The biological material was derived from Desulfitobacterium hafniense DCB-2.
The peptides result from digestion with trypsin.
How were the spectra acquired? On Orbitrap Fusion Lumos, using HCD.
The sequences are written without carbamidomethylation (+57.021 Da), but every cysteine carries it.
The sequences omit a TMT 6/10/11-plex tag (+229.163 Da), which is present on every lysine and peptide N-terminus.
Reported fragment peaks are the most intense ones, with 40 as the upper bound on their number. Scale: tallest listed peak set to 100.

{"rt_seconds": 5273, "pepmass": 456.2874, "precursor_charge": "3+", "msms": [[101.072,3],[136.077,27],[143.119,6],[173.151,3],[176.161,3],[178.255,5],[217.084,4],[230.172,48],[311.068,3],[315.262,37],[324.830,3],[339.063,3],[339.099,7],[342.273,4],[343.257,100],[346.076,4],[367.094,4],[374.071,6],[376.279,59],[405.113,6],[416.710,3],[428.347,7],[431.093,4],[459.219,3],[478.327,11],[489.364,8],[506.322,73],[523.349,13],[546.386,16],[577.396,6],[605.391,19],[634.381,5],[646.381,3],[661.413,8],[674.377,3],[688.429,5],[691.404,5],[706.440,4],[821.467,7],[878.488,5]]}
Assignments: {"376.279": "y1+ +K", "489.364": "y2+ +L", "546.386": "y3+ +G", "661.413": "y4+ +D", "343.257": "b1+ +I", "506.322": "b2+ +Y", "605.391": "b3+ +V", "706.440": "b4+ +T", "821.467": "b5+ +D", "878.488": "b6+ +G", "688.429": "b4-H2O+", "315.262": "a1+", "478.327": "a2+", "577.396": "a3+", "217.084": "int TD", "136.077": "Y immonium", "230.172": "tag ion"}
Possible peptides:
#1 IYVTDGLK (0.99)
PTMs: only the fixed ones
Elemental formula: C58[13C]8H109N11[15N]2O17
Mass error: +9.5 ppm
Intensity explained: 81%
Bond coverage: 7 of 7
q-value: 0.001
Residues the ladder does not order: none